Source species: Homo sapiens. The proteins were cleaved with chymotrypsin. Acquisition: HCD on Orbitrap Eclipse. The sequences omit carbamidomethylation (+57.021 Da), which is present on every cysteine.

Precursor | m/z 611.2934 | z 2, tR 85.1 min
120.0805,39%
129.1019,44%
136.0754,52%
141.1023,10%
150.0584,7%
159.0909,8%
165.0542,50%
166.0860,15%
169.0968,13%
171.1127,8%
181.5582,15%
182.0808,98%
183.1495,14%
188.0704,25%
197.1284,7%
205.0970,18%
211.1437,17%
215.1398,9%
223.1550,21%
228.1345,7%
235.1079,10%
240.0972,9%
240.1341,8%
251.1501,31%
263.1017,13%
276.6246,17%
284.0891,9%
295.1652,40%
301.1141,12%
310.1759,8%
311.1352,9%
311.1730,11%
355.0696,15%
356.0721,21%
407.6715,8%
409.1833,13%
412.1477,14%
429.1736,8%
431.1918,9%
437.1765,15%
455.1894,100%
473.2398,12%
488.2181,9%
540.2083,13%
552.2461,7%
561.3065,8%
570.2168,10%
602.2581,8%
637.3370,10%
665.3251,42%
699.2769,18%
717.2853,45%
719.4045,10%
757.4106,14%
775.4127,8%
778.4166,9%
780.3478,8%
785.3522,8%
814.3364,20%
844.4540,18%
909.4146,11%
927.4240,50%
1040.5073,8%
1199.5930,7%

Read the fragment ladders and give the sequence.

A precursor at m/z 611.2934 with charge 2+ means a neutral mass of 1220.572 Da.

Stepping through the b ions from the N-terminus, beginning from a proton (1.007):
b2 263.1017: +262.0944 = a mass that would fit D + F, or M + M
b4 431.1918: +168.0901 = a mass that would fit A + P
b5 488.2181: +57.0263 = G
b ion 602.2581: +114.0400 = a mass that would fit N, or G + G
b ion 717.2853: +115.0272 = D
b ion 814.3364: +97.0511 = P
b ion 927.4240: +113.0876 = L/I
b ion 1040.5073: +113.0833 = L/I
How far from the last b ion to MH+ minus water? 163.06 = Y

These singly charged ions give only part of the sequence: (262.0944 Da)(168.0901 Da)G(114.0400 Da)DPLLY. Leu and Ile weigh the same, so both are written L.

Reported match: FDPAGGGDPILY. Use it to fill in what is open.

262.0944 = FD (calculated 262.095)
168.0901 = PA (calculated 168.090)
114.0400 = GG (calculated 114.043)
The peptide's calculated mass is 1220.571 Da.

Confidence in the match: firm
Explained peaks: immonium F = 120.0805, immonium Y = 136.0754, y1 = 182.0808, a2 = 235.1079, b2 = 263.1017, y2 = 295.1652, b4 = 431.1918, internal PAGGGD = 455.1894, b5 = 488.2181, b7 = 602.2581, b8-H2O = 699.2769, b8 = 717.2853, b9 = 814.3364, b10-H2O = 909.4146, b10 = 927.4240, b11 = 1040.5073